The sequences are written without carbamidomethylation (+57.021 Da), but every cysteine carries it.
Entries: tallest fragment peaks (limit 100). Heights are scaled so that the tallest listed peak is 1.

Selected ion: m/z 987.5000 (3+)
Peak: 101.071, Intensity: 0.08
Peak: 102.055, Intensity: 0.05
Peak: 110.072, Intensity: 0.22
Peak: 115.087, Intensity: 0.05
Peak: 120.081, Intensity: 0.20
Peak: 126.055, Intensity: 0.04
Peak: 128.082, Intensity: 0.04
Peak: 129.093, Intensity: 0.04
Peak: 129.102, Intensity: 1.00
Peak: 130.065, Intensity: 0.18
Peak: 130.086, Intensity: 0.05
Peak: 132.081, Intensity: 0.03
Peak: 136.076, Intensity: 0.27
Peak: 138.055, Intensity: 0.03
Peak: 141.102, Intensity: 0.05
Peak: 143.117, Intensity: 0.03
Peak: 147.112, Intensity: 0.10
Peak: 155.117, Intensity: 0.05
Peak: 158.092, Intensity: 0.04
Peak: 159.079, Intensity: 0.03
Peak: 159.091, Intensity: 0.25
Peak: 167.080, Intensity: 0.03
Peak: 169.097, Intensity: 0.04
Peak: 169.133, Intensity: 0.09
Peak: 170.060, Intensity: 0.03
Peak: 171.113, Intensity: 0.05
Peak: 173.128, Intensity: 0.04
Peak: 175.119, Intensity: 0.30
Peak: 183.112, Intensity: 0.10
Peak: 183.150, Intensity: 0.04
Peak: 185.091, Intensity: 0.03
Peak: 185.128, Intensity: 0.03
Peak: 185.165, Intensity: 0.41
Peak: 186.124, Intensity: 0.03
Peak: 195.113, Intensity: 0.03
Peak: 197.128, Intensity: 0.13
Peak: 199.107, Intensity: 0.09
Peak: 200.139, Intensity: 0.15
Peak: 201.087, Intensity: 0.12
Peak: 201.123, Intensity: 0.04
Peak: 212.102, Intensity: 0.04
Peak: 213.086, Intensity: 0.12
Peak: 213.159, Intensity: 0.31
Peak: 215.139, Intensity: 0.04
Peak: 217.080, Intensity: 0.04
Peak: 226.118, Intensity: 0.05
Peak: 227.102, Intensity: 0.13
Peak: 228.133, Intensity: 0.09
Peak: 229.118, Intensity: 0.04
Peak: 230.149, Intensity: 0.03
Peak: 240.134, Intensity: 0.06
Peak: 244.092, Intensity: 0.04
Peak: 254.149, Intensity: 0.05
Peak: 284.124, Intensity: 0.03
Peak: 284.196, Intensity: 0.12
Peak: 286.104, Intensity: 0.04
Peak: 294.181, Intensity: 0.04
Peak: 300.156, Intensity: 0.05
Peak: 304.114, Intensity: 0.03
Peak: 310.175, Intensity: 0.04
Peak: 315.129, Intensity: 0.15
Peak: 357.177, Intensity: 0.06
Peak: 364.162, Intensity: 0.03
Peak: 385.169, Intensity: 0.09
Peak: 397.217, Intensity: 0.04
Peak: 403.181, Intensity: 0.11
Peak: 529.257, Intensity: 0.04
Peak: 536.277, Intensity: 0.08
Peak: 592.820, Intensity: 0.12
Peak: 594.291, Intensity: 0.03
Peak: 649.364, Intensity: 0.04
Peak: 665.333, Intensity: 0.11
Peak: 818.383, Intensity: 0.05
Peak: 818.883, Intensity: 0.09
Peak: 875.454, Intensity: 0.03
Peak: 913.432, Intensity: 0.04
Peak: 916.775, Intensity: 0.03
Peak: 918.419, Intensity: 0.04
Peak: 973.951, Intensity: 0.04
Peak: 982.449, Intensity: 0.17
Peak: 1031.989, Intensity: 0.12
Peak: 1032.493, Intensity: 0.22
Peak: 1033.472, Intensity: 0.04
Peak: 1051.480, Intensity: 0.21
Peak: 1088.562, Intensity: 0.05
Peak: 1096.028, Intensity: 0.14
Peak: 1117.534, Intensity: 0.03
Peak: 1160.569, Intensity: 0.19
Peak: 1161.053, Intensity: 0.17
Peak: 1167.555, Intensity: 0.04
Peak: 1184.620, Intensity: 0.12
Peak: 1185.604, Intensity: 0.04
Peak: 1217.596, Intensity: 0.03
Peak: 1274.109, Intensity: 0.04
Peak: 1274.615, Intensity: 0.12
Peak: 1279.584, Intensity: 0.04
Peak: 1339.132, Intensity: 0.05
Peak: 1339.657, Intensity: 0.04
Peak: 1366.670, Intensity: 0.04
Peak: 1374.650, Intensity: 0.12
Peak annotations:
y1: 175.119
y4: 594.291
y5: 665.333
y8: 1051.480
y10: 1279.584
y13^2+: 818.383
y15^2+: 918.419
y16^2+: 982.449
y17^2+: 1031.989
y18^2+: 1096.028
y19^2+: 1160.569
y21^2+: 1274.615
y22^2+: 1339.132
y23^2+: 1374.650
y23^3+: 916.775
b2: 213.159
b3: 284.196
y1-NH3: 158.092
y8-H2O: 1033.472
y16-NH3^2+: 973.951
a2: 185.165
internal VAE: 300.156
internal LDQ: 357.177
immonium Q: 101.071
immonium E: 102.055
immonium Y: 136.076
y13^2+ 13C: 818.883
y17^2+ 13C: 1032.493
Sequences that fit:
#1 IVAEN(deam)LEKVQAEAERLDQEEAQYQR [medium, 65%]
#2 IVAENLEKVQAEAERLDQEEAQYQR isolated at M+1 [very low, 20%]
The 1 Da shift has two readings: isotope or deamidation.
Protein match: Beclin-1 (BECN1, Q14457); Protein positions: 207-231; Taxon: Homo sapiens

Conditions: Biological source: Homo sapiens. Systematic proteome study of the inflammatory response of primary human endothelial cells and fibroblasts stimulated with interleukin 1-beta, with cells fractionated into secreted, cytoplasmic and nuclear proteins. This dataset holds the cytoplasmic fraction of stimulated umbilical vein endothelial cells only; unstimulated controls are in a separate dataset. Sample details: strain: HUVEC (primary human umbilical vein endothelial cells); material: endothelial cells; treatment: interleukin 1-beta; extract: cytoplasmic fraction; method: Q Exactive, data-dependent acquisition, label-free. Proteins were digested with trypsin. Fragmentation was done with HCD.